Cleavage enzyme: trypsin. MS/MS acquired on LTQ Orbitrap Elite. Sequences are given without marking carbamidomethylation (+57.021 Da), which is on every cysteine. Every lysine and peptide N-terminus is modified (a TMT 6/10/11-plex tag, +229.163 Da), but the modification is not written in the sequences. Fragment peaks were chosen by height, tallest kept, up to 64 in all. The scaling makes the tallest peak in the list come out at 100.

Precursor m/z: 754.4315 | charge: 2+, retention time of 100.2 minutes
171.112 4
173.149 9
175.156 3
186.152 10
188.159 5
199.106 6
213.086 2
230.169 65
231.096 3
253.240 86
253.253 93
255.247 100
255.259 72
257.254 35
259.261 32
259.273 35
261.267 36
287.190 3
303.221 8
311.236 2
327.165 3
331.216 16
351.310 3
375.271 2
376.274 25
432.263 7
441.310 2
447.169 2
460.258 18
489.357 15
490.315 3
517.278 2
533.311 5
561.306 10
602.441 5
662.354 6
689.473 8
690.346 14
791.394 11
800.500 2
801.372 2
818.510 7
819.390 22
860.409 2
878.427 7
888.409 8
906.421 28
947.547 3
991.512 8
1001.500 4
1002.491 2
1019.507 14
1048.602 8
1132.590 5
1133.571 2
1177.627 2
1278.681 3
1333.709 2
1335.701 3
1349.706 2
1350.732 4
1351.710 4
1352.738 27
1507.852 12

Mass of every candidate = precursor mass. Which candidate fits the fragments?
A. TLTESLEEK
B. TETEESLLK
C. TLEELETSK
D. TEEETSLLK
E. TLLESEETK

B, namely TETEESLLK. A count of matched b and y ions gives 3 for A, 14 for B, 3 for C, 11 for D and 3 for E.

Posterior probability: 0.99
Peak assignments: [(230.17, "cleaved tag"), (303.22, "a1+"), (331.22, "b1+"), (376.27, "y1+"), (432.26, "a2+"), (447.17, "TEES internal"), (460.26, "b2+"), (489.36, "y2+"), (533.31, "a3+"), (561.31, "b3+"), (602.44, "y3+"), (662.35, "a4+"), (689.47, "y4+"), (690.35, "b4+"), (791.39, "a5+"), (800.50, "y5-H2O+"), (801.37, "b5-H2O+"), (818.51, "y5+"), (819.39, "b5+"), (878.43, "a6+"), (888.41, "b6-H2O+"), (906.42, "b6+"), (991.51, "a7+"), (1001.50, "b7-H2O+"), (1019.51, "b7+"), (1048.60, "y7+"), (1132.59, "b8+"), (1507.85, "prec+")]